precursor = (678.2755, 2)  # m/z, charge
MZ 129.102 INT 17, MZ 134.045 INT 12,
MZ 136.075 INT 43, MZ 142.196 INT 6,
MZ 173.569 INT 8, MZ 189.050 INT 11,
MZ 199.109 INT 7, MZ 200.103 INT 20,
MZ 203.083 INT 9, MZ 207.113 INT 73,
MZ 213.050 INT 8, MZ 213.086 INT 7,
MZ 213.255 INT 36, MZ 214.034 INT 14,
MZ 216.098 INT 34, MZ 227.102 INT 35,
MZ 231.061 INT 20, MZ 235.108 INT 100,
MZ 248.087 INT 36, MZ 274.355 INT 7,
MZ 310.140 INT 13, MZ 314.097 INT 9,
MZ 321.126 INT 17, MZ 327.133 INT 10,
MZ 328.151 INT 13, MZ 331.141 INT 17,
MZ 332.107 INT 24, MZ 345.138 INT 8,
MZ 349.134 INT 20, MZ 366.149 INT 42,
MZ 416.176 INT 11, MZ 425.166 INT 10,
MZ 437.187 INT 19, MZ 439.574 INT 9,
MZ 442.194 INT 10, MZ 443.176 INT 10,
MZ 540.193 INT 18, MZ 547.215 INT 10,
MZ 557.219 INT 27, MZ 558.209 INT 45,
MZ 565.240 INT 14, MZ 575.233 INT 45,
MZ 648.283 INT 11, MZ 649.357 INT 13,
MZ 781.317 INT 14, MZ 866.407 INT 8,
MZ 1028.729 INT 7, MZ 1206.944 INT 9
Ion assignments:
| m/z | ion |
|---|---|
| 235.108 | b2 |
| 207.113 | a2 |
| 558.209 | y5-NH3 |
| 575.233 | y5 |
| 136.075 | Y immonium |
| 366.149 | b3 |
| 248.087 | y2 |
| 227.102 | PE internal |
| 216.098 | TN internal |
| 557.219 | y5-H2O |
| 332.107 | y3-NH3 |
| 231.061 | y2-NH3 |
| 349.134 | y3 |
| 200.103 | AQ internal |
| 437.187 | b4 |
| 331.141 | MAQ internal |
| 565.240 | b5 |
| 781.317 | b7 |
| 310.140 | PET-H2O internal |
| 328.151 | PET internal |
| 134.045 | y1 |
| 416.176 | AQTD internal |
| 648.283 | b6-H2O |
| 443.176 | TDPE internal |
| 327.133 | QTD-H2O internal |
| 442.194 | QTDP internal |
| 203.083 | MA internal |
| 345.138 | QTD internal |
| 199.109 | PE-CO internal |
| 213.086 | DP internal |
First choice: AYMAQTDPETND [0.99]
Mods: none; Chemical formula: C55H82N14O24S; Calculated monoisotopic mass: 1354.5347 Da; Share of listed intensity explained: 78%; Bonds covered: 8 of 11; From protein: Chromatin target of PRMT1 protein (CHTOP, Q9Y3Y2); Residues: 237-248; Residues the ladder does not order: A1-Y2, T6-D7, P8-E9

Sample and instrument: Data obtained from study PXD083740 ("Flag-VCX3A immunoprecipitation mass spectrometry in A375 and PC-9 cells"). Sample organism: Homo sapiens. Sample conditions: material: nuclear extract; genotype: doxycycline-inducible 3xFlag-VCX3A; extract: anti-Flag immunoprecipitate. Proteins were subjected to digestion with trypsin. Recorded with HCD fragmentation (instrument: Q Exactive HF).